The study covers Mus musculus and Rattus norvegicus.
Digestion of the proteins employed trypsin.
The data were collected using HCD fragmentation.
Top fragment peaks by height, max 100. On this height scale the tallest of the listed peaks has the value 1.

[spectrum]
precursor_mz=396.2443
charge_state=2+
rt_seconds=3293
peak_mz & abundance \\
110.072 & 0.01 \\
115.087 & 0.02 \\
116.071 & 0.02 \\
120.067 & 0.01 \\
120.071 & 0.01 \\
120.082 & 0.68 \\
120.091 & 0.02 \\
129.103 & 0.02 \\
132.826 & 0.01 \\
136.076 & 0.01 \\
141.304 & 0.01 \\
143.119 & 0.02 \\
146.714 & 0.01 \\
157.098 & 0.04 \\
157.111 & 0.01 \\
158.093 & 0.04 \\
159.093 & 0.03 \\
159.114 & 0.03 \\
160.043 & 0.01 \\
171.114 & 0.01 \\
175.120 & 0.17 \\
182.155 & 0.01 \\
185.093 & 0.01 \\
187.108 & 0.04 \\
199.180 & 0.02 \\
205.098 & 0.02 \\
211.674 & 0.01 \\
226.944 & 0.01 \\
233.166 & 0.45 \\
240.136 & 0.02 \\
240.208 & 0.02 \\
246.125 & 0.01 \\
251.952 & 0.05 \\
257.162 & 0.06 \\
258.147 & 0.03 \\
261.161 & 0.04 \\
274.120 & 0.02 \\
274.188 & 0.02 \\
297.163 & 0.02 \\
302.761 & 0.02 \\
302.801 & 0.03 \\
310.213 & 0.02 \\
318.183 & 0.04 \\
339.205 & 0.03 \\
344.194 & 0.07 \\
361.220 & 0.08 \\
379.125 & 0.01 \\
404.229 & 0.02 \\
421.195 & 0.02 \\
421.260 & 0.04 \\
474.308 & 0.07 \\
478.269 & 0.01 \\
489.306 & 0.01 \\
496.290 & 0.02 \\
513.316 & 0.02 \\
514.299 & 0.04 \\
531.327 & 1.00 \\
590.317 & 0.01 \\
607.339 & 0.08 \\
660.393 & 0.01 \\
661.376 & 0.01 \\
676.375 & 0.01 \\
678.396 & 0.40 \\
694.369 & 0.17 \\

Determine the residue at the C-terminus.
R, that is, arginine.

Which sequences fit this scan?
LFGLSVR
Confidence: almost certain

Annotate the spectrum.
175.12: y(1), 274.19: y(2), 361.22: y(3), 474.31: y(4), 531.33: y(5), 678.40: y(6), 261.16: b(2), 318.18: b(3), 157.11: y(1)-H2O, 158.09: y(1)-NH3, 257.16: y(2)-NH3, 344.19: y(3)-NH3, 513.32: y(5)-H2O, 514.30: y(5)-NH3, 661.38: y(6)-NH3, 233.17: a(2), 143.12: int. GL-CO, 159.11: int. SV-CO, 171.11: int. GL, 187.11: int. SV, 205.10: int. FG, 240.14: int. GLS-H2O, 258.15: int. GLS, 120.08: immonium F

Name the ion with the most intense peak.
Assignment for m/z 531.327: y(5), i.e. the last 5 residues (GLSVR), charge 1+.